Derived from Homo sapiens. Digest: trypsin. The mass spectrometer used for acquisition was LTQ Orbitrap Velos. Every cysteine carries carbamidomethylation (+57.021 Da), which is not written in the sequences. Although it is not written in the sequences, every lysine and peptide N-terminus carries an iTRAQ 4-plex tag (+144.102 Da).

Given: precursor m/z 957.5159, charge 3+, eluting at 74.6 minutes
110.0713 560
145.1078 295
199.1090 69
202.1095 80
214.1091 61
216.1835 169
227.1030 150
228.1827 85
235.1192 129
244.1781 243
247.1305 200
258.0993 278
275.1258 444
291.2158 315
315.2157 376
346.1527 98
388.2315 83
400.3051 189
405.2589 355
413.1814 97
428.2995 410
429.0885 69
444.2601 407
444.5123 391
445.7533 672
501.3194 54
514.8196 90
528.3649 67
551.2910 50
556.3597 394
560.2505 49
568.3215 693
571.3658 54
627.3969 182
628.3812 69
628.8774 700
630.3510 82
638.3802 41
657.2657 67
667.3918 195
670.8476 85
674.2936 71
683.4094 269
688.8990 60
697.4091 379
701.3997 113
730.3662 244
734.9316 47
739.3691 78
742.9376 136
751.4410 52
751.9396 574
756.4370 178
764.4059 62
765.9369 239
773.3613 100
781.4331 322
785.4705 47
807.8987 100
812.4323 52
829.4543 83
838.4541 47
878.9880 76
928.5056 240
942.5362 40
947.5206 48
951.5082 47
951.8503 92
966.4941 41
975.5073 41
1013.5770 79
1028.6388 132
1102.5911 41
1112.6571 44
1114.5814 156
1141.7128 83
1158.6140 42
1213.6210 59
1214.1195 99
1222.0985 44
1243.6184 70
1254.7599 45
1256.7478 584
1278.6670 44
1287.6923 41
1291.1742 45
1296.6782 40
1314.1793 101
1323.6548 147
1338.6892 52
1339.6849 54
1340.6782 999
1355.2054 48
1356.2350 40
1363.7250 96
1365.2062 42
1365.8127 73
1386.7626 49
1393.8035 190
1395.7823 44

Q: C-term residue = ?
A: The residue is lysine (K).

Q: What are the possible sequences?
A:
- VALQAEKLDHHPEWFNVYNK 99%

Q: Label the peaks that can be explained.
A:
imm. H	110.0713
int(PE-CO)	199.1090
a1	216.1835
int(PE)	227.1030
int(HP)	235.1192
b1	244.1781
int(HH-CO)	247.1305
int(HH)	275.1258
y1	291.2158
b2	315.2157
y2-NH3	388.2315
a3	400.3051
y2	405.2589
int(PEW)	413.1814
b3	428.2995
int(KLD)	501.3194
b7(2+)	514.8196
a4	528.3649
y3-NH3	551.2910
b4	556.3597
int(PEWF)	560.2505
y3	568.3215
b8(2+)	571.3658
b5	627.3969
b9(2+)	628.8774
int(KLDH)	638.3802
y4	667.3918
y9(2+)	670.8476
int(PEWFN)	674.2936
b10-NH3(2+)	688.8990
b10(2+)	697.4091
y10-H2O(2+)	730.3662
y10(2+)	739.3691
b6	756.4370
y5-NH3	764.4059
b11(2+)	765.9369
int(PEWFNV)	773.3613
y5	781.4331
y11(2+)	807.8987
b13(2+)	878.9880
y6	928.5056
precursor-H2O(3+)	951.5082
precursor-NH3(3+)	951.8503
b7	1028.6388
b16(2+)	1102.5911
y7	1114.5814
b8	1141.7128
y17-NH3(2+)	1213.6210
y17-NH3(2+) M+1	1214.1195
y8	1243.6184
b9	1256.7478
y18(2+)	1278.6670
y19(2+)	1314.1793
y9-NH3	1323.6548
y9	1340.6782
a10	1365.8127
b10	1393.8035

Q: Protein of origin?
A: Pterin-4-alpha-carbinolamine dehydratase (PCBD1, P61457), residues 53 to 72.

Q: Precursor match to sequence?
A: The m/z calculates to 957.5153, so the error is +0.6 ppm.

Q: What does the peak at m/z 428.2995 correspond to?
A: The peak at m/z 428.2995 is b3: the first 3 residues (VAL), charge 1+.

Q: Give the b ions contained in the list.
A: b1, b2, b3, b4, b5, b6, b7, b8, b9, b10, b11, b13 and b16.